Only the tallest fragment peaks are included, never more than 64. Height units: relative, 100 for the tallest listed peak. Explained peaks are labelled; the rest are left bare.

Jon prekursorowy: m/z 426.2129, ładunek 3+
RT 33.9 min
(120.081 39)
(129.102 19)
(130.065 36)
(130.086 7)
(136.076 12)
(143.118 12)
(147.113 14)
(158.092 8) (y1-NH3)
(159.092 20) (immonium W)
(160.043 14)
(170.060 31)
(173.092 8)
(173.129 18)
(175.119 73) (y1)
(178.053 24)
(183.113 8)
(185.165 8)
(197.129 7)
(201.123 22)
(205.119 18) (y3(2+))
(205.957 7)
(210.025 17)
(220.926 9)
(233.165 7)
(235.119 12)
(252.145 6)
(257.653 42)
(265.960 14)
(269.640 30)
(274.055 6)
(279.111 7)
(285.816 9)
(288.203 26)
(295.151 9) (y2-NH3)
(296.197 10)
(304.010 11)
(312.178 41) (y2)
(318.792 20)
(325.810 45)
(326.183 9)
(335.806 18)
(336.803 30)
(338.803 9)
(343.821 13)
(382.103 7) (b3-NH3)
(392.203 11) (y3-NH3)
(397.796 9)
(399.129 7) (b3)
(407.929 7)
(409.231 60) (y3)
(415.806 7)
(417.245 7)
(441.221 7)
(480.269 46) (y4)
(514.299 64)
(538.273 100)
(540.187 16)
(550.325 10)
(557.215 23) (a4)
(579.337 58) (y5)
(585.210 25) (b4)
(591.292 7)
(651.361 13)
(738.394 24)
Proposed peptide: WDN[Ammonia-loss]WIVAPHR [70%]
Observed mass: 1275.617 Da

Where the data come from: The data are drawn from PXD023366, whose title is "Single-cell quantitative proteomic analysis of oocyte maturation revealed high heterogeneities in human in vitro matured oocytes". This one is from Homo sapiens. Conditions of this sample: material: oocyte (single cell); time: germinal vesicle stage; treatment: none (immature). The protease used was trypsin. Spectra were recorded on Q Exactive HF using HCD fragmentation.